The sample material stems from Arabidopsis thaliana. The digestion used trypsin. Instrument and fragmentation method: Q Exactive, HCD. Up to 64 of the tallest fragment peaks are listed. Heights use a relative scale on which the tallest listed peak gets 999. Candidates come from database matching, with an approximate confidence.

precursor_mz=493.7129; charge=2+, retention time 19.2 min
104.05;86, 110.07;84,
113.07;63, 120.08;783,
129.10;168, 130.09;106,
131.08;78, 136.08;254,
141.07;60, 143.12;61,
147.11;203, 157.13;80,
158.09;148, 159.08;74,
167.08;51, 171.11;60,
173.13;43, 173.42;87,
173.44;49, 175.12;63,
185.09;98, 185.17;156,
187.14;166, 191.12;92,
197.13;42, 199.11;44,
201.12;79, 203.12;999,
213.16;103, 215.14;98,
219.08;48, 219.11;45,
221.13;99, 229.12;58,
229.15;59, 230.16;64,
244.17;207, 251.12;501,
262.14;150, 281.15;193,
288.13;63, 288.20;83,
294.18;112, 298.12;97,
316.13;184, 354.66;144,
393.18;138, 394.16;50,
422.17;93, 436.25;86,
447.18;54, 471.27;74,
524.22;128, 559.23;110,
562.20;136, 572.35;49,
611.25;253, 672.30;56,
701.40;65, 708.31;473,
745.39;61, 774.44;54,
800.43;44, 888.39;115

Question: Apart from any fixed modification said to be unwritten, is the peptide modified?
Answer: None to report.

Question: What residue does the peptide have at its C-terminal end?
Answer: Lysine [K].

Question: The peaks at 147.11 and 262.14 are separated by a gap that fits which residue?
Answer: With a residue mass of 115.03, aspartate (D) matches the gap of 115.03.

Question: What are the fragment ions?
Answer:
- immonium M, 104.05
- immonium F, 120.08
- y1-H2O, 129.10
- y1-NH3, 130.09
- y1, 147.11
- a2, 251.12
- y2, 262.14
- internal-MPS-H2O, 298.12
- internal-MPS, 316.13
- y6++, 354.66
- y3, 393.18
- internal-MPSM, 447.18
- y4, 524.22
- internal-PSMMD, 562.20
- y5, 611.25
- y6, 708.31

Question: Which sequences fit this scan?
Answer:
1) FMPSMMDK | 0.99